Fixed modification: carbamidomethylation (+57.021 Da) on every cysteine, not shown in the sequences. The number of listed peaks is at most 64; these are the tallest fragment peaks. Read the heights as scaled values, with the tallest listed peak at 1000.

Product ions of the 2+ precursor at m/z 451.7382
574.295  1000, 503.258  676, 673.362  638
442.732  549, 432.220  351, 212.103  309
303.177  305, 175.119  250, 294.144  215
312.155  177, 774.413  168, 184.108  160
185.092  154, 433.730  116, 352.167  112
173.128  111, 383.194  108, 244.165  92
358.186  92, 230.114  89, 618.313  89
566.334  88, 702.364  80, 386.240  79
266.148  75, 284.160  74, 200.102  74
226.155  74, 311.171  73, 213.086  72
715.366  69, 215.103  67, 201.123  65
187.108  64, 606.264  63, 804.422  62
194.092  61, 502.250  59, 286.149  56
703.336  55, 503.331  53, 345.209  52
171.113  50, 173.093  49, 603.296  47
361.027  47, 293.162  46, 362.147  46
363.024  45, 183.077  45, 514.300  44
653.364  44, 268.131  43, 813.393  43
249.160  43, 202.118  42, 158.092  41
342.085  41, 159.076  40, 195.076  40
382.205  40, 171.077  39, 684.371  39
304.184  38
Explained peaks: y1 +R = 175.119; y3 +GA = 303.177; y4 +E = 432.220; y5 +A = 503.258; y6 +A = 574.295; y7 +V = 673.362; y8 +T = 774.413; b2 +QT = 230.114; y1-NH3 = 158.092; y3-NH3 = 286.149; b2-H2O = 212.103; b2-NH3 = 213.086; b3-H2O = 311.171; b3-NH3 = 312.155; b4-H2O = 382.205; b4-NH3 = 383.194; a2 = 202.118; prec-H2O 2+ = 442.732; int VA = 171.113; int TV-CO = 173.128; int TV = 201.123
Possible peptides:
- QTVAAEGAR | confident
Chemical formula: C36H63N13O14; Mass error: +0.1 ppm; Cleavages seen: 7 of 8; Measured neutral mass: 901.462 Da; Stretches of unproven order: G7-A8

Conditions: The sample analysed here came from Nicotiana benthamiana. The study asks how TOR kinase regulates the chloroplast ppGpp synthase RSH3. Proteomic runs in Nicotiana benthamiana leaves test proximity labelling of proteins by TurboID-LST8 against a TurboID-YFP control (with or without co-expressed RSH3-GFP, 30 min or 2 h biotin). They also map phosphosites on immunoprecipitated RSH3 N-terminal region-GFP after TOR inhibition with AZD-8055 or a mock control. Conditions of this sample: material: leaf; treatment: biotin labelling; time: 2 h; extract: streptavidin enrichment of biotinylated proteins. Proteolysis: trypsin. Fragmentation by HCD; spectra measured on Q Exactive.